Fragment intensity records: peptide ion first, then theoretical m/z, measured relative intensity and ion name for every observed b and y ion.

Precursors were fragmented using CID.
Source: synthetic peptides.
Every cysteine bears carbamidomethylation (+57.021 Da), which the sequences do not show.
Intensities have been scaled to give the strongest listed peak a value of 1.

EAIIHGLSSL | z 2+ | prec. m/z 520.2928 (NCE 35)
{201.087, 0.130} b2;
{219.134, 0.435} y2;
{306.166, 1.000} y3;
{307.169, 0.043} y6^2+;
{314.171, 0.101} b3;
{363.711, 0.043} y7^2+;
{367.713, 0.014} b7^2+;
{411.229, 0.072} b8^2+;
{419.250, 0.116} y4;
{420.253, 0.232} y8^2+;
{427.255, 0.232} b4;
{454.745, 0.681} b9^2+;
{455.771, 0.290} y9^2+;
{476.271, 0.348} y5;
{564.314, 0.058} b5;
{613.330, 0.275} y6;
{726.414, 0.304} y7;
{734.420, 0.406} b7;
{821.452, 0.232} b8;
{839.499, 0.159} y8;
{908.484, 0.130} b9;
{910.536, 0.058} y9

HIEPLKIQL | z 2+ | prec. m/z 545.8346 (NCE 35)
{251.150, 0.650} b2;
{260.160, 0.110} y2;
{356.242, 0.080} y6^2+;
{373.245, 0.090} y3;
{380.193, 0.220} b3;
{416.258, 0.060} b7^2+;
{477.246, 0.020} b4;
{480.287, 0.370} b8^2+;
{501.340, 0.100} y4;
{590.330, 0.240} b5;
{614.424, 0.020} y5;
{711.476, 0.660} y6;
{718.425, 0.210} b6;
{831.509, 0.190} b7;
{840.519, 1.000} y7;
{953.603, 0.190} y8;
{959.567, 0.030} b8

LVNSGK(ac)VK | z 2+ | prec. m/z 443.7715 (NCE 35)
{147.113, 0.010} y1;
{213.160, 0.310} b2;
{246.181, 0.010} y2;
{327.203, 0.060} b3;
{337.695, 0.040} y6^2+;
{387.229, 0.020} y7^2+;
{414.235, 0.040} b4;
{416.287, 0.020} y3;
{473.308, 0.090} y4;
{560.340, 0.120} y5;
{674.383, 1.000} y6;
{740.430, 0.030} b7;
{773.452, 0.030} y7

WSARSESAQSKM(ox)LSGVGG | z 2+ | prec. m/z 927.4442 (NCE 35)
{501.257, 0.091} b4;
{569.282, 0.091} y12^2+;
{609.797, 0.364} b11^2+;
{636.302, 0.182} y7;
{683.314, 0.182} b12^2+;
{717.331, 0.636} b6;
{739.856, 0.273} b13^2+;
{755.370, 0.273} y15^2+;
{764.397, 0.091} y8;
{783.372, 0.273} b14^2+;
{790.888, 0.091} y16^2+;
{804.363, 0.273} b7;
{811.883, 0.273} b15^2+;
{834.404, 0.182} y17^2+;
{851.429, 0.273} y9;
{861.417, 0.909} b16^2+;
{875.401, 0.455} b8;
{889.928, 0.182} b17^2+;
{1003.459, 1.000} b9;
{1090.491, 0.273} b10;
{1137.557, 0.273} y12;
{1218.586, 0.909} b11;
{1365.622, 0.182} b12

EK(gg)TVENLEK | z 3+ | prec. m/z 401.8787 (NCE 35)
{147.113, 0.120} y1;
{186.598, 0.020} b2^2+;
{252.145, 0.110} y4^2+;
{276.155, 0.160} y2;
{286.656, 0.070} b4^2+;
{316.666, 0.240} y5^2+;
{351.177, 0.080} b5^2+;
{366.200, 0.160} y6^2+;
{372.188, 0.050} b2;
{389.239, 1.000} y3;
{408.198, 0.050} b6^2+;
{416.724, 0.140} y7^2+;
{464.740, 0.040} b7^2+;
{473.235, 0.290} b3;
{503.282, 0.610} y4;
{529.262, 0.040} b8^2+;
{537.793, 0.050} y8^2+;
{572.304, 0.050} b4;
{632.325, 0.760} y5;
{701.346, 0.020} b5;
{731.393, 0.020} y6